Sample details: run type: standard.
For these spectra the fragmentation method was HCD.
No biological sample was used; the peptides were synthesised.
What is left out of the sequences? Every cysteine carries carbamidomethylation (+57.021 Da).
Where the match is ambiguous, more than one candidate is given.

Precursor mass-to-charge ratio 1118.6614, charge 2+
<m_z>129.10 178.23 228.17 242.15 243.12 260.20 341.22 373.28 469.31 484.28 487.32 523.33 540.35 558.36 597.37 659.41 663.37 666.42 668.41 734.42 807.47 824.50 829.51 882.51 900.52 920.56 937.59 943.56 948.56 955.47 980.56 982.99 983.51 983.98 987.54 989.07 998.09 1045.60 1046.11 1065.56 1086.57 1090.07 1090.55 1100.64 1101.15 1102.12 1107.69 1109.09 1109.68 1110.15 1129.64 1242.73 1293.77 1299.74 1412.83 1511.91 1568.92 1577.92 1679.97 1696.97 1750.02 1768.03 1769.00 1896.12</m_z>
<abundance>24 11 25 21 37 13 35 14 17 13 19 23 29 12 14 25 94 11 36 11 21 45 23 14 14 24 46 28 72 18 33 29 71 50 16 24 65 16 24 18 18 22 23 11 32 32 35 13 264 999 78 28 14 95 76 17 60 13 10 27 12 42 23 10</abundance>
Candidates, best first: {"QIVKAQGVLGLWNGLTANLLK": 0.99}
Monoisotopic mass: 2235.3103 Da | Precursor error: -0.9 ppm | Intensity explained: 81% | Cleavages seen: 18 of 20 | Residues the ladder does not order: Q1-I2, G14-L15
Fragment annotation:
129.10	y1-H2O
228.17	internal VK
242.15	b2
260.20	y2
341.22	b3
373.28	y3
469.31	b4
487.32	y4
523.33	b5-NH3
540.35	b5
558.36	y5
659.41	y6
668.41	b6
807.47	b8-NH3
824.50	b8
829.51	y8
920.56	b9-NH3
937.59	b9
943.56	y9
948.56	y18++
980.56	b19-NH3++
989.07	b19++
998.09	y19++
1045.60	b20++
1046.11	y20-NH3++
1107.69	b11
1109.68	parent-H2O++
1110.15	parent-NH3++
1129.64	y10
1242.73	y11
1293.77	b12
1299.74	y12
1412.83	y13
1511.91	y14
1568.92	y15
1577.92	b15
1679.97	y16-NH3
1696.97	y16
1750.02	b17
1768.03	y17
1896.12	y18